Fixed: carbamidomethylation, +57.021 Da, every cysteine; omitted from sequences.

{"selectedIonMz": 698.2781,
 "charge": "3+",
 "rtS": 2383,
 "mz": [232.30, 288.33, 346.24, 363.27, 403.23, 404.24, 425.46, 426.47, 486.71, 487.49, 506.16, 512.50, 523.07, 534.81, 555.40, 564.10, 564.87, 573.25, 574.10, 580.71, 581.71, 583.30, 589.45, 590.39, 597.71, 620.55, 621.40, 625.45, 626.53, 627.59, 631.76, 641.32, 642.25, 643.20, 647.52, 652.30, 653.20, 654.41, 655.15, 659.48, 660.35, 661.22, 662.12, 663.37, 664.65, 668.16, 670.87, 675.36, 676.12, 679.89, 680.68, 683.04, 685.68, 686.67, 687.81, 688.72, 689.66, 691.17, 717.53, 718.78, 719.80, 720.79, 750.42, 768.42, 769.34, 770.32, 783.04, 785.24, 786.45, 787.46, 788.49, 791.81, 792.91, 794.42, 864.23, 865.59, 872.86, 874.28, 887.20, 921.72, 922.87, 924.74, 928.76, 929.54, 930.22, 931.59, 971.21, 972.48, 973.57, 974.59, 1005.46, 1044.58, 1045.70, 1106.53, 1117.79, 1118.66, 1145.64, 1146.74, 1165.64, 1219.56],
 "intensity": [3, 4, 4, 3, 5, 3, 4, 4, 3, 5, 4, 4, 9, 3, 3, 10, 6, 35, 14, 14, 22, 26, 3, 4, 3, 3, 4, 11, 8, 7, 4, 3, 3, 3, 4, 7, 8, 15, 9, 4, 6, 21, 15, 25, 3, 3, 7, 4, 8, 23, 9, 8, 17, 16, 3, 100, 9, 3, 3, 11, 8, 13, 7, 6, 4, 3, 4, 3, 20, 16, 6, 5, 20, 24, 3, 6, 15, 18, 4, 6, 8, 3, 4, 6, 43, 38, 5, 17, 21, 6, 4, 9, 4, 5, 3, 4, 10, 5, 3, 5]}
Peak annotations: 534.81 -> y9++, 1165.64 -> y10 +P, 663.37 -> y11++ +C, 720.79 -> y12++ +D, 794.42 -> y13++ +F, 874.28 -> y14++ +C, 931.59 -> y15++ +N, 346.24 -> b3 +CAN, 653.20 -> b5 +CF, 654.41 -> y11-H2O++, 583.30 -> y5 or y10++
Candidates:
1. CANCFDCPGCMHTLSTR(+6) (prob. 99%)
Mods: a heavy SILAC label on R17; Explained intensity: 18%; Order not fixed by the main ion series: C1-A2, G9-R17

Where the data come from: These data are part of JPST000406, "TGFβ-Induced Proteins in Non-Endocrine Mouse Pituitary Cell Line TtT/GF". The sample was taken from Mus musculus. The sample: strain: TtT/GF; material: cultured cells; silac mix: vehicle (light) and SB431542 TGFβ receptor I inhibitor (heavy); fraction: fraction 24. Digestion: trypsin. Note that the instrument was LTQ Orbitrap. The fragment scans are low resolution (about ±0.5 m/z).